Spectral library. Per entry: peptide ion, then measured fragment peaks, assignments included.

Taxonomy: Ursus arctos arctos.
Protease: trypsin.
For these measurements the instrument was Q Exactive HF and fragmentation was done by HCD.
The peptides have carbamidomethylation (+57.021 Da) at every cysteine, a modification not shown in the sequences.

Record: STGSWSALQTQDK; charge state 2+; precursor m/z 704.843
106.051=4
110.072=2
116.071=3
129.103=3 (y1-H2O+)
130.066=1
130.087=1 (y1-NH3+)
136.076=2
141.103=8
143.082=2
147.114=2 (y1+)
159.092=5 (W immonium)
161.093=3 (a2+)
169.098=24
171.077=2 (b2-H2O+)
171.150=3
189.088=3 (b2+)
199.145=4
201.088=3
209.060=2
215.049=2
225.099=3
228.098=3 (b3-H2O+)
233.060=4
262.141=2 (y2+)
270.146=3
296.197=2
298.141=40
302.082=4
304.097=3
315.131=2 (b4-H2O+)
320.092=7
333.141=2 (b4+)
338.103=8
373.157=3
390.200=1 (y3+)
391.128=1
397.210=4
401.150=27
409.140=4
454.195=2
473.213=1
488.183=7
491.247=7 (y4+)
496.279=2
500.219=2
501.207=2 (b5-H2O+)
506.194=100
601.298=1 (y5-H2O+)
602.281=2 (y5-NH3+)
605.262=2
619.307=3 (y5+)
732.391=5 (y6+)
803.429=6 (y7+)
890.462=11 (y8+)
1076.542=3 (y9+)
1163.575=1 (y10+)
1220.595=3 (y11+)
Match confidence: very strong

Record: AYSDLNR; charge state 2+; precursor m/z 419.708
67.143=2
67.147=1
70.066=15
74.061=1
86.097=14 (L/I immonium)
101.072=2
112.088=3 (R-NH3 immonium)
115.087=3
129.103=1
136.076=100 (Y immonium)
143.119=2
157.061=1
158.093=3 (y1-NH3+)
175.120=17 (y1+)
187.145=26
198.125=3
201.124=1
203.068=2 (internal-SD)
207.114=70 (a2+)
209.903=5
215.140=3
223.108=3 (internal-YS-CO)
226.120=9
228.136=2 (internal-LN)
235.108=9 (b2+)
251.104=1 (internal-YS)
255.110=2
272.136=5 (y2-NH3+)
289.163=4 (y2+)
302.199=1
304.662=3
313.175=10
316.153=2 (internal-SDL)
343.167=1
368.197=2
383.204=2
385.222=2 (y3-NH3+)
386.215=3
400.232=23
402.248=31 (y3+)
402.309=1
403.194=2
500.247=1 (y4-NH3+)
517.276=11 (y4+)
528.289=3
586.296=2 (y5-H2O+)
587.285=3 (y5-NH3+)
604.308=59 (y5+)
614.290=5
625.344=21
749.361=1 (y6-H2O+)
767.370=2 (y6+)
Match confidence: very strong

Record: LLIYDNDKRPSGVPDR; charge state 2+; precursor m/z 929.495
129.103=2
157.108=2 (y1-H2O+)
158.092=2 (y1-NH3+)
175.119=74 (y1+)
187.088=2
199.181=8 (a2+)
227.175=17 (b2+)
302.222=2
327.165=3
340.259=6 (b3+)
370.171=6 (y3-NH3+)
387.198=13 (y3+)
392.182=2 (internal-IYD)
497.285=4 (y9-H2O++)
497.775=2 (y9-NH3++)
506.288=100 (y9++)
508.167=6 (internal-YDND)
543.287=3 (y5+)
563.798=2 (y10++)
611.816=4 (y11-H2O++)
612.312=6 (y6-H2O+)
618.348=2 (b5+)
620.823=60 (y11++)
669.827=2 (y12-NH3++)
678.336=4 (y12++)
709.362=4 (y7-H2O+)
727.373=34 (y7+)
751.360=4 (y13-NH3++)
759.868=4 (y13++)
807.899=4 (y14-NH3++)
816.413=4 (y14++)
837.458=14
842.432=3 (b15++)
847.418=12 (b7+)
849.393=3
855.464=2
866.445=3 (y8-NH3+)
898.491=2
899.476=7
908.485=4
911.475=3
911.976=6
912.967=2
920.492=50 (p-H2O++)
920.984=70 (p-NH3++)
993.560=9 (y9-H2O+)
1011.570=20 (y9+)
1066.530=5
1114.585=3 (b9-NH3+)
1131.616=11 (b9+)
1223.613=3 (y11-NH3+)
1338.649=5 (y12-NH3+)
1344.635=2
1443.795=5 (a13+)
1444.777=2
1458.722=2
1471.786=9 (b13+)
1501.721=5
1502.705=2
1614.770=2
1665.863=2 (b15-H2O+)
1666.834=3 (b15-NH3+)
1683.870=54 (b15+)
1701.877=5
Match confidence: very strong

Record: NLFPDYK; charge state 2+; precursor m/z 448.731
70.030=2
70.066=13 (P immonium)
72.082=12
74.061=2
84.082=17 (K-NH3 immonium)
86.097=65 (L/I immonium)
87.056=10 (a1+)
88.040=22 (D immonium)
110.072=3
120.081=46 (F immonium)
129.103=23 (y1-H2O+)
130.065=3
130.087=9 (y1-NH3+)
136.076=8 (Y immonium)
138.092=3
141.103=7
147.113=21 (y1+)
155.118=18
159.093=2
166.087=2
173.129=5
183.114=25
185.091=2 (internal-PD-CO)
199.181=2
200.140=100 (a2+)
201.124=3
209.498=5
211.109=2 (b2-NH3+)
213.088=23 (internal-PD)
217.134=6 (internal-FP-CO)
228.135=19 (b2+)
233.166=6
245.130=4 (internal-FP)
261.633=2 (y4++)
271.145=10
288.175=2
292.167=7 (y2-H2O+)
310.177=70 (y2+)
313.155=9
316.167=7
330.182=2
341.150=5
357.193=2 (b3-H2O+)
358.180=2 (b3-NH3+)
360.157=13 (internal-FPD)
375.204=9 (b3+)
376.151=10 (internal-PDY)
394.161=3
420.224=3
425.204=11 (y3+)
430.280=3
431.704=3
483.225=4
495.225=8
504.247=6 (y4-H2O+)
522.258=53 (y4+)
523.268=10
533.309=3
541.229=2
553.232=5
651.315=5 (y5-H2O+)
669.326=22 (y5+)
679.311=2
792.394=2
Match confidence: very strong

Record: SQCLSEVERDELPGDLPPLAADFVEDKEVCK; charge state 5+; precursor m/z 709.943
246.126=8
270.108=100 (internal-PGD)
275.170=7
282.181=13 (internal-PLA)
284.160=13
285.119=7
302.190=7
302.231=7
307.143=17 (y2+)
355.198=15
373.151=8
376.128=16 (b3+)
383.193=21 (internal-LPGD)
406.211=10 (y3+)
444.190=9
535.255=10 (y4+)
540.937=10 (y14+++)
565.295=16 (internal-PPLAAD)
573.286=88 (y15+++)
663.354=16 (y5+)
667.282=16 (b11++)
701.336=10
705.831=21 (y12++)
706.343=14 (p-H2O^5)
712.364=9
756.383=10
762.371=14 (y13++)
778.377=12 (y6+)
786.394=8
810.901=77 (y14++)
844.423=7
845.361=8
858.385=9 (b15++)
859.427=77 (y15++)
862.389=19
907.421=23 (y7+)
912.407=8
925.506=9
940.476=7
958.444=23
975.465=10
998.508=8
1006.480=11 (y8+)
1011.470=8
1040.544=20
1055.495=10
1118.475=14
1135.504=19
1140.516=9
1153.546=14 (y9+)
1154.577=7
1214.615=8
1215.615=10
1227.545=21
1231.568=14
1268.579=8 (y10+)
1314.658=8
1333.564=32 (b11+)
1339.616=12 (y11+)
1340.633=17
1410.651=11 (y12+)
1411.666=13 (y12+ M+1)
1446.656=73 (b12+)
1500.659=10
Match confidence: very strong

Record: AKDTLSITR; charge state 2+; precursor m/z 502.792
70.066=1
72.082=2
84.082=17 (K-NH3 immonium)
86.097=2 (L/I immonium)
89.490=2
120.081=2
129.103=100
139.087=1
155.118=3
158.093=1 (y1-NH3+)
175.120=6 (y1+)
183.114=4 (b2-NH3+)
199.108=2
200.140=13 (b2+)
210.030=1
226.119=2
244.130=2 (internal-KD)
254.115=1
259.141=4 (y2-NH3+)
272.126=5
276.169=3 (y2+)
297.156=2 (b3-H2O+)
312.156=2
315.167=6 (b3+)
373.174=2
389.258=2
399.189=3 (b4-NH3+)
416.216=1 (b4+)
417.202=1 (internal-DTLS)
458.268=3
458.762=3 (y8-NH3++)
462.756=2
467.273=9 (y8++)
472.262=1
476.285=17 (y4+)
493.787=2 (p-H2O++)
494.279=1 (p-NH3++)
589.369=13 (y5+)
646.389=1
649.335=4
672.406=2 (y6-H2O+)
690.417=28 (y6+)
761.412=1
787.433=6 (y7-H2O+)
805.445=65 (y7+)
Match confidence: very strong